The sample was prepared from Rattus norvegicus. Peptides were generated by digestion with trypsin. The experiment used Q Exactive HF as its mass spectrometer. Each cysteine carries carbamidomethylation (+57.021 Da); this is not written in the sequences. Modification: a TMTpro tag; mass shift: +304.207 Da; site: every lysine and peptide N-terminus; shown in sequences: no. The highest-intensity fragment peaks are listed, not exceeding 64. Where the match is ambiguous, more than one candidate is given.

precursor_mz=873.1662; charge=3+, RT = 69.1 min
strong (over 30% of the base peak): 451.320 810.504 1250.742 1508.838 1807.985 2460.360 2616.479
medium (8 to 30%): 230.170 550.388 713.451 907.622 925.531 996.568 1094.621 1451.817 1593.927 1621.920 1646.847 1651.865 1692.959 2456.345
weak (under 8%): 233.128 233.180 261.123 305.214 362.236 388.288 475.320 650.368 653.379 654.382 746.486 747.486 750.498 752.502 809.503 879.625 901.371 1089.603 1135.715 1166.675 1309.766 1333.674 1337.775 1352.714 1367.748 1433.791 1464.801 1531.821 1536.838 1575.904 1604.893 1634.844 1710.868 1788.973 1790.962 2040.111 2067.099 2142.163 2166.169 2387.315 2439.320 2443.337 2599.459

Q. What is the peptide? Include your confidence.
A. GLKPMDSNGLADPYVK [99%]

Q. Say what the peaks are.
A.
* 233.128 = int PY-CO
* 261.123 = int PY
* 305.214 = cleaved tag
* 362.236 = b1
* 451.320 = y1
* 475.320 = b2
* 550.388 = y2
* 713.451 = y3
* 810.504 = y4
* 879.625 = a3
* 907.622 = b3
* 925.531 = y5
* 996.568 = y6
* 1135.715 = b5
* 1166.675 = y8
* 1250.742 = b6
* 1337.775 = b7
* 1367.748 = y10
* 1451.817 = b8
* 1508.838 = b9
* 1593.927 = a10
* 1604.893 = b10-NH3
* 1621.920 = b10
* 1692.959 = b11
* 1710.868 = y13
* 1790.962 = b12-NH3
* 1807.985 = b12

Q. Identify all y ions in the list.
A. y1, y2, y3, y4, y5, y6, y8, y10 and y13.

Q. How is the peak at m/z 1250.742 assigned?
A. m/z 1250.742 is due to b6, that is, the first 6 residues (GLKPMD), charge 1+.

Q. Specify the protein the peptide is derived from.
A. Rabphilin-3A (Rph3a, P47709), residues 408 to 423.

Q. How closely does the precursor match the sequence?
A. Theory gives m/z 873.1662; the error is then 0.0 ppm.